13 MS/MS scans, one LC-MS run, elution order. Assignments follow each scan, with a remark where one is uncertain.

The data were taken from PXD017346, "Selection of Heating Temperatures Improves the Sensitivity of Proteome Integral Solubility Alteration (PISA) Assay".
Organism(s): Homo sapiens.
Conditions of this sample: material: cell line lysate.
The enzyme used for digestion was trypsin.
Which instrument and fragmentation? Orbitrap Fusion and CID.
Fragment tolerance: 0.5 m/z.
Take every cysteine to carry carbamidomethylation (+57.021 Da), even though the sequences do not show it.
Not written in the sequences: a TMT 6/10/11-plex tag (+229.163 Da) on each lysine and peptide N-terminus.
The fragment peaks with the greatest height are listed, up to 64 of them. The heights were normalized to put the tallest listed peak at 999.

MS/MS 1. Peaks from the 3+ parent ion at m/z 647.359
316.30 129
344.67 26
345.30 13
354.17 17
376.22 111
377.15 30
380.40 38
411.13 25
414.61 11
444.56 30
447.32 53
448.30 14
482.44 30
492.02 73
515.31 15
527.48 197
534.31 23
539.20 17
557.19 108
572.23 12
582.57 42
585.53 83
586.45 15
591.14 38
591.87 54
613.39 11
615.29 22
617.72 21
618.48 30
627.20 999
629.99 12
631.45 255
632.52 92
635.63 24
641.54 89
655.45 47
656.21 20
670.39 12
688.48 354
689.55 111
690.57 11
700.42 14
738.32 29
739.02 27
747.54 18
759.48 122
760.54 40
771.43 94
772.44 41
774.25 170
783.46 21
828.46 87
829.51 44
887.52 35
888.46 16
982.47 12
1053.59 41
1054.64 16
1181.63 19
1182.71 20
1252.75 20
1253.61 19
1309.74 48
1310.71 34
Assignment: GEVGAGAGPGAQAGPSAK
How sure: 0.99
Fragment ions: y1 = 376.22; y2 = 447.32; y3 = 534.31; y4 = 631.45; y4(2+) = 316.30; y5 = 688.48; y5(2+) = 344.67; y6 = 759.48; y6(2+) = 380.40; y7 = 887.52; y10(2+) = 557.19; y11(2+) = 585.53; b3 = 515.31; b6 = 700.42; b7 = 771.43; b8 = 828.46; b10(2+) = 492.02; b11 = 1053.59; b11(2+) = 527.48; b12 = 1181.63; b13 = 1252.75; b13(2+) = 627.20; b14 = 1309.74; b14(2+) = 655.45; b17-18(2+) = 774.25; precursor-18(3+) = 641.54; y1 M+1 = 377.15; y2 M+1 = 448.30; y4 M+1 = 632.52; y5 M+1 = 689.55; y6 M+1 = 760.54; b7 M+1 = 772.44; b8 M+1 = 829.51; y7 M+1 = 888.46; b11 M+1 = 1054.64; b13 M+1 = 1253.61; b14 M+1 = 1310.71

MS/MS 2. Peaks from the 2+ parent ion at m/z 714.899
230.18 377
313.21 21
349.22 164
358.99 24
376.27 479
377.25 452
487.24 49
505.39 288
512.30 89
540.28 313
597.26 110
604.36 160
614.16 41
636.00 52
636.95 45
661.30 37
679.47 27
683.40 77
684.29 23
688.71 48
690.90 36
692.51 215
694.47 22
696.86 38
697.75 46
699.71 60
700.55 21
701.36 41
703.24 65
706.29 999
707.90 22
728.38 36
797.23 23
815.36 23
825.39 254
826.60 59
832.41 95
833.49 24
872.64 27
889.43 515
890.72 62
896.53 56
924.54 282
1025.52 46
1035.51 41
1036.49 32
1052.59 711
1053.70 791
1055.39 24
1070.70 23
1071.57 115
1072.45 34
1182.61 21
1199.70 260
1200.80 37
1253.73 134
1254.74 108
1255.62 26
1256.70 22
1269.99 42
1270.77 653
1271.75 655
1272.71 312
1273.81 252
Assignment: FYGNNVEK
How sure: 0.99
Fragment ions: y1 = 376.27; y2 = 505.39; y3 = 604.36; y5 = 832.41; y6 = 889.43; y7 = 1052.59; b2 = 540.28; b3 = 597.26; b5 = 825.39; b6 = 924.54; b7 = 1053.70; y2-18 = 487.24; y4-17 = 701.36; y5-17 = 815.36; b4-17 = 694.47; a1 = 349.22; a2 = 512.30; a4 = 683.40; a6 = 896.53; a7 = 1025.52; precursor-18(2+) = 706.29; y5 M+1 = 833.49

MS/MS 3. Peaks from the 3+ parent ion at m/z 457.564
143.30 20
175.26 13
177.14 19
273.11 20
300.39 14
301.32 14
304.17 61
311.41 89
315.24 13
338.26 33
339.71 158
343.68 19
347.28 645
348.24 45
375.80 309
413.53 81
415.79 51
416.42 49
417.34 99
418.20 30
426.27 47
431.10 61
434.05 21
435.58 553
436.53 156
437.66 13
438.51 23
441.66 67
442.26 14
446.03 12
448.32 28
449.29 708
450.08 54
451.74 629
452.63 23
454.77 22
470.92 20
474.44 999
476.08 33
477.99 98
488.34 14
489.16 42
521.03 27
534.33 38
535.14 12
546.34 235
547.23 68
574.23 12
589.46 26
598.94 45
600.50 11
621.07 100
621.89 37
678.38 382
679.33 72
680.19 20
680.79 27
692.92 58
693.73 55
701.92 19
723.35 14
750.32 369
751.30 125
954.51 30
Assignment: MGAGM[+15.9949]GFGLER
How sure: 0.99
Fragment ions: y2 = 304.17; y3 = 417.34; y4 = 474.44; y5 = 621.07; y5(2+) = 311.41; y6 = 678.38; y6(2+) = 339.71; y7(2+) = 413.53; y8(2+) = 441.66; b3 = 489.16; b4 = 546.34; b5(2+) = 347.28; b6 = 750.32; b6(2+) = 375.80; b7(2+) = 449.29; b8 = 954.51; b8(2+) = 477.99; b9(2+) = 534.33; b10(2+) = 598.94; b5-18(2+) = 338.26; precursor-18(3+) = 451.74; b4 M+1 = 547.23; y5 M+1 = 621.89; y6 M+1 = 679.33; b6 M+1 = 751.30

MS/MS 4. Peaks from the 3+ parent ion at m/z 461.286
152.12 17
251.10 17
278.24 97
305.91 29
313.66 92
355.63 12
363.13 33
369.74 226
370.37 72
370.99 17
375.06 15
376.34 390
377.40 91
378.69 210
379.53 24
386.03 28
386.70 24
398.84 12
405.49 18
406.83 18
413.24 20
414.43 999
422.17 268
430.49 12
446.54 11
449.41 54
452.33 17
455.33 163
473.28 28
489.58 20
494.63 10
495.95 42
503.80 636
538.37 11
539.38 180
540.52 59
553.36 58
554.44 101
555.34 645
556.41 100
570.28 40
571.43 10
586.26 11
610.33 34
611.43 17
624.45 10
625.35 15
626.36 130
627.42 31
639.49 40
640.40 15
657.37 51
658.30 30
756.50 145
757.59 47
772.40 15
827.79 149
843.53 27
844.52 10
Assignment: VELSPGPPK
How sure: 0.65
Other candidates: LLDSPGPPK (confidence 0.15); another sequence or form (confidence 0.20)
Fragment ions, assuming the first: y1 = 376.34; y2 = 473.28; y3 = 570.28; b5(2+) = 378.69; b8(2+) = 503.80; y4-17 = 610.33; y1 M+1 = 377.40; y4-17 M+1 = 611.43

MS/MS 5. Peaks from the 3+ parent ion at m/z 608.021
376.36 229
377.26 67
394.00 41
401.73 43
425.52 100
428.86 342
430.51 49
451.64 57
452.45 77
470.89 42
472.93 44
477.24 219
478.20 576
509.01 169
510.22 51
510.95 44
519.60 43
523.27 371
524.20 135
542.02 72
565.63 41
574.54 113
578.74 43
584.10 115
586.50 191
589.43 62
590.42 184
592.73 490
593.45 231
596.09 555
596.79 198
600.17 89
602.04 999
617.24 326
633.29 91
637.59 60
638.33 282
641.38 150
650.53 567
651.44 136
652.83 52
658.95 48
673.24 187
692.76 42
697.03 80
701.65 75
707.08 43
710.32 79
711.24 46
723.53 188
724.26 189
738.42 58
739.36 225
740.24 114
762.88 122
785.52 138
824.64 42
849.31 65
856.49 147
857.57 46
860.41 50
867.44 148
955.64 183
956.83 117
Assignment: LSQNIAVQTDFK
How sure: 0.99
Fragment ions: y1 = 376.36; y2 = 523.27; y3 = 638.33; y4 = 739.36; y5 = 867.44; y9(2+) = 633.29; y10(2+) = 697.03; b5 = 785.52; b6 = 856.49; b6(2+) = 428.86; b7 = 955.64; b7(2+) = 478.20; b9(2+) = 592.73; b10(2+) = 650.53; b10-18(2+) = 641.38; precursor-18(3+) = 602.04; y1 M+1 = 377.26; y2 M+1 = 524.20; y4 M+1 = 740.24; b6 M+1 = 857.57; b7 M+1 = 956.83

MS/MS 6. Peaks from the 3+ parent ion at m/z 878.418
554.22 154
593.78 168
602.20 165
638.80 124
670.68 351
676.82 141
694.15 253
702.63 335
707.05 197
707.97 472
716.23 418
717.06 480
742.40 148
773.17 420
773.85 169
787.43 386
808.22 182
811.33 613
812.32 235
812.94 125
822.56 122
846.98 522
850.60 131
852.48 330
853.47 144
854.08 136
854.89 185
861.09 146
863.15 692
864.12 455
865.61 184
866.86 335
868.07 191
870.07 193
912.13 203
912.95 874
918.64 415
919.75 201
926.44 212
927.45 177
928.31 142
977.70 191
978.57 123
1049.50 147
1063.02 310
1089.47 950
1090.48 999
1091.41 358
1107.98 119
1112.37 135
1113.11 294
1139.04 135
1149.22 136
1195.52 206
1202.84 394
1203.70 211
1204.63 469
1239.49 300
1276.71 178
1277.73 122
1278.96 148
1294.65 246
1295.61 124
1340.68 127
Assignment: TATVGGAMMGSTHIYDMSTVMSR
How sure: 0.99
Fragment ions: y7 = 811.33; y8 = 926.44; y9 = 1089.47; y10 = 1202.84; y11(2+) = 670.68; b7 = 787.43; b8 = 918.64; b9 = 1049.50; b12 = 1294.65; b14(2+) = 773.17; b15(2+) = 854.89; b16(2+) = 912.13; b17(2+) = 977.70; b4 or y10(2+) = 602.20; b13(2+) or b6 = 716.23; y7 M+1 = 812.32; b8 M+1 = 919.75; y10 M+1 = 1203.70; b12 M+1 = 1295.61

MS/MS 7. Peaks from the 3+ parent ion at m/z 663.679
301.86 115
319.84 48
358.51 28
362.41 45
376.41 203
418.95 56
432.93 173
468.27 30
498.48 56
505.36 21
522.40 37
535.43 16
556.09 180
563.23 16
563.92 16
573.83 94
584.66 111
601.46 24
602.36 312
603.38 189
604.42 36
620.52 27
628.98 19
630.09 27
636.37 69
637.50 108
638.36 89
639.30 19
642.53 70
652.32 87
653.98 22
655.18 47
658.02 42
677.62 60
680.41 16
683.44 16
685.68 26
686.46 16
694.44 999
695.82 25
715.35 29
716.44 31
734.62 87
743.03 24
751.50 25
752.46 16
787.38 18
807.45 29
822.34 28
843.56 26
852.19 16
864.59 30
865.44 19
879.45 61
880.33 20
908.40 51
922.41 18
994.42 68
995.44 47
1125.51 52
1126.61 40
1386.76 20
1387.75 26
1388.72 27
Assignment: THLGLIMDGWNSM[+15.9949]IR
How sure: 0.99
Fragment ions: y4 = 522.40; y5 = 636.37; y6 = 822.34; y7 = 879.45; y8 = 994.42; y9 = 1125.51; b2 = 468.27; b4(2+) = 319.84; b5 = 751.50; b5(2+) = 376.41; b6 = 864.59; b6(2+) = 432.93; b7(2+) = 498.48; b8(2+) = 556.09; b9(2+) = 584.66; b11(2+) = 734.62; y12-18(2+) = 695.82; b5 M+1 = 752.46; b6 M+1 = 865.44; y7 M+1 = 880.33; y8 M+1 = 995.44; y9 M+1 = 1126.61

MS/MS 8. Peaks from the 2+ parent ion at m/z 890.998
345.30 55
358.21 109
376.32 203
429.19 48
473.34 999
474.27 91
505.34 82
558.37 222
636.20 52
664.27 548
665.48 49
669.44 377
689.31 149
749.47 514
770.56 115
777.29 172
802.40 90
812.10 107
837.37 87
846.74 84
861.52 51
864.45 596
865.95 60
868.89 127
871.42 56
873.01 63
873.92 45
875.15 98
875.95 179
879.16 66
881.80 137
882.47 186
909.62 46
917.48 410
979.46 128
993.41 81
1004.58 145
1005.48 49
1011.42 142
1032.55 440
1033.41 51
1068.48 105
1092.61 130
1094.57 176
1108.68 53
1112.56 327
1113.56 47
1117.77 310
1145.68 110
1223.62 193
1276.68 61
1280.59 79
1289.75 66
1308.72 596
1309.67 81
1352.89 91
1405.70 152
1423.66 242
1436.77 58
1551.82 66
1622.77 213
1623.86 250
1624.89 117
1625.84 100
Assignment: DFGDLSFTPVPK
How sure: 0.99
Fragment ions: y1 = 376.32; y2 = 473.34; y4 = 669.44; y5 = 770.56; y6 = 917.48; y7 = 1004.58; y8 = 1117.77; y10 = 1289.75; y11 = 1436.77; b1 = 345.30; b4 = 664.27; b5 = 777.29; b6 = 864.45; b7 = 1011.42; b8 = 1112.56; b10 = 1308.72; b11 = 1405.70; y1-18 = 358.21; b7-18 = 993.41; b8-18 = 1094.57; a5 = 749.47; a10 = 1280.59; precursor-18(2+) = 881.80; y7 M+1 = 1005.48; b8 M+1 = 1113.56; b10 M+1 = 1309.67

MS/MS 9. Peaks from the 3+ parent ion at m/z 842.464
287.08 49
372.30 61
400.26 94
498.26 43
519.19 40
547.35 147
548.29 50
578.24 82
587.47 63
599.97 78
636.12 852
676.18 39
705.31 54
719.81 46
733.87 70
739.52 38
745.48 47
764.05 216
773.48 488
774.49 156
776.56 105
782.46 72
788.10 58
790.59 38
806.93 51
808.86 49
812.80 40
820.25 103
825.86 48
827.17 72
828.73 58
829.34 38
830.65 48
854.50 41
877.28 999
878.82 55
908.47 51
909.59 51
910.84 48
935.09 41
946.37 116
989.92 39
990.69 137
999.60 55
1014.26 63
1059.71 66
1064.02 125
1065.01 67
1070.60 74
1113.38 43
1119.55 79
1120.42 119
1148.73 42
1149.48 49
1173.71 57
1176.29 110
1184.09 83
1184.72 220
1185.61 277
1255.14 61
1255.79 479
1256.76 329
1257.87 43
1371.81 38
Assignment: GIFPEPERDPVIQICSLGLR
How sure: 0.99
Fragment ions: y6 = 705.31; y8 = 946.37; y9 = 1059.71; y11 = 1255.79; y13(2+) = 764.05; y15(2+) = 877.28; y18(2+) = 1064.02; y19(2+) = 1120.42; b1 = 287.08; b2 = 400.26; b3 = 547.35; b5 = 773.48; b7 = 999.60; b8(2+) = 578.24; b9(2+) = 636.12; b11(2+) = 733.87; b12(2+) = 790.59; b13(2+) = 854.50; b18(2+) = 1119.55; b19(2+) = 1176.29; a2 = 372.30; a5 = 745.48; b3 M+1 = 548.29; b5 M+1 = 774.49; y11 M+1 = 1256.76

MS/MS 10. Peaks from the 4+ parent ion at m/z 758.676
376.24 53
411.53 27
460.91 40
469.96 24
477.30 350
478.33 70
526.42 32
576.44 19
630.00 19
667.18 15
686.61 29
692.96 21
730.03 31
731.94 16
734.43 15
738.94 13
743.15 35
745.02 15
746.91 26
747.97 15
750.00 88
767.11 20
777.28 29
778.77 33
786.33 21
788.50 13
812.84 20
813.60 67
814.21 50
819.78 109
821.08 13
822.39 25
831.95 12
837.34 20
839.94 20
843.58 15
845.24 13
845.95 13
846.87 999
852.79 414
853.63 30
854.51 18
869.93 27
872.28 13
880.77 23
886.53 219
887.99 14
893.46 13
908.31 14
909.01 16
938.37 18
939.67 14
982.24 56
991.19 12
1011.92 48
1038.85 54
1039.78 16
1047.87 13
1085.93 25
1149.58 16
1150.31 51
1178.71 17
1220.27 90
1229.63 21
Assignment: LLPQGTVIFEDISIEHFEGTVTK
How sure: 0.90
Fragment ions: y1 = 376.24; y2 = 477.30; y13(2+) = 852.79; y2 M+1 = 478.33

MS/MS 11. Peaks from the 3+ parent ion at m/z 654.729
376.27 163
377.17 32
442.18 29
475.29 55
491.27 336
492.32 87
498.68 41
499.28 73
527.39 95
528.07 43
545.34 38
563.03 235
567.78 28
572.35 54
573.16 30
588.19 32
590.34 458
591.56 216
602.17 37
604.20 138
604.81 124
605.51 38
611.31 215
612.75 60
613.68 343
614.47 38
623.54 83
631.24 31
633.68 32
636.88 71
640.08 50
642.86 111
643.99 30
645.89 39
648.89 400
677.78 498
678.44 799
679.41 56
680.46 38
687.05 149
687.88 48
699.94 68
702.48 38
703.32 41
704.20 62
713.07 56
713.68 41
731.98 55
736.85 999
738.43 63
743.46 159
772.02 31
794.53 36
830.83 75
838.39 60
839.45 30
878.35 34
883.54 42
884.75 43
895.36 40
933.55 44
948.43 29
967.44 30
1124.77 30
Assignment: INALELLGATFVDK
How sure: 0.90
Fragment ions: y1 = 376.27; y2 = 491.27; y3 = 590.34; y5 = 838.39; b6 = 883.54; b8(2+) = 527.39; b9 = 1124.77; b9(2+) = 563.03; b10(2+) = 613.68; b11(2+) = 687.05; b12(2+) = 736.85; y3-18 = 572.35; b4-18 = 623.54; b10-18(2+) = 604.20; b11-18(2+) = 677.78; precursor-18(3+) = 648.89; y1 M+1 = 377.17; y2 M+1 = 492.32; y5 M+1 = 839.45

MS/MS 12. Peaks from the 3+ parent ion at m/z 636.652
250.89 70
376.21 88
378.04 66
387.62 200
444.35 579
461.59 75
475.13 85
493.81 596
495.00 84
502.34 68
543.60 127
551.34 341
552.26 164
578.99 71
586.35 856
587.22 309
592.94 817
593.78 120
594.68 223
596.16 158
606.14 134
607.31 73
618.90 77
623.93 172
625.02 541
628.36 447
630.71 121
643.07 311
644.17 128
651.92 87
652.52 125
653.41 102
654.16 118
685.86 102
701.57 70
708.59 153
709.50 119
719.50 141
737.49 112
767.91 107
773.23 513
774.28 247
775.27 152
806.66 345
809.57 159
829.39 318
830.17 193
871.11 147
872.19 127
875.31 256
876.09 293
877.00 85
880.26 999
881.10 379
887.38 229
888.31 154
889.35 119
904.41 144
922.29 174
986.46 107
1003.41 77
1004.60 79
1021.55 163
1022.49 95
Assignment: NNSNDIVNAIMELTM
How sure: 0.90
Fragment ions: y2 = 250.89; y6 = 737.49; y8 = 922.29; y9 = 1021.55; b6 = 887.38; b7 = 986.46; b7(2+) = 493.81; b9(2+) = 586.35; b10(2+) = 643.07; b11(2+) = 708.59; b12(2+) = 773.23; b13(2+) = 829.39; b14(2+) = 880.26; y4-18 = 475.13; y5-18 = 606.14; y9-18 = 1003.41; y9-18(2+) = 502.34; b14-18(2+) = 871.11; precursor-18(3+) = 630.71; b6 M+1 = 888.31; y9 M+1 = 1022.49

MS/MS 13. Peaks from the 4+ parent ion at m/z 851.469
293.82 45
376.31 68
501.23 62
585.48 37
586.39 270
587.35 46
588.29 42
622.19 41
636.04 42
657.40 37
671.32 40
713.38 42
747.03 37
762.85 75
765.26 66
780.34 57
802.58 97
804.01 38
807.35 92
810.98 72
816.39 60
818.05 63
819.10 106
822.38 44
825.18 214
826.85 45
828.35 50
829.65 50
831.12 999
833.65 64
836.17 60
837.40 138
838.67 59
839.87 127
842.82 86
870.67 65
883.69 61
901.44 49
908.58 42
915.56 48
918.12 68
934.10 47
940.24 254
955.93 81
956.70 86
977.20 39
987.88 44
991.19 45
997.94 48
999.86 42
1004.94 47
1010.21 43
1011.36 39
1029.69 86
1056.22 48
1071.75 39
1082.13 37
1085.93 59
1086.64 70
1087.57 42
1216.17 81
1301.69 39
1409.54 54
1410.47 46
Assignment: GEQILLSDNAASLAVQAFLQMCNLPIK
How sure: 0.90
Fragment ions: y1 = 376.31; y3 = 586.39; b4 = 657.40; b6 = 883.69; b14(2+) = 807.35; b17(2+) = 955.93; b18(2+) = 1029.69; y3 M+1 = 587.35